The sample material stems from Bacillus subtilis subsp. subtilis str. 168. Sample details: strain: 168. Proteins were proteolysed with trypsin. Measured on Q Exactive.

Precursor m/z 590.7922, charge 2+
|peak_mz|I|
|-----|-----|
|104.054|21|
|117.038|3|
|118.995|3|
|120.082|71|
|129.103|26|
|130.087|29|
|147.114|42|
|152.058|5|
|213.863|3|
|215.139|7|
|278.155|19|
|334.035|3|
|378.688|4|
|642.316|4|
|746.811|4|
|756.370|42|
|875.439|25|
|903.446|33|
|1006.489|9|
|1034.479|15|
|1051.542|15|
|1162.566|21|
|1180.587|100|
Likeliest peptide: ELRENNFMK [0.99]
Modified residues: none; Molecular formula: C50H81N15O16S; Monoisotopic mass: 1179.5706 Da; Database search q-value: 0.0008; From protein: Large ribosomal subunit protein uL14 (rplN, P12875); Protein positions: 105-113; Measured neutral mass: 1179.570 Da
Identified fragments: 104.054 imm M, 120.082 imm F, 129.103 y1-H2O, 130.087 y1-NH3, 147.114 y1, 215.139 a2, 278.155 y2, 378.688 b6++, 756.370 b6, 875.439 a7, 903.446 b7, 1006.489 a8, 1034.479 b8, 1051.542 y8, 1180.587 prec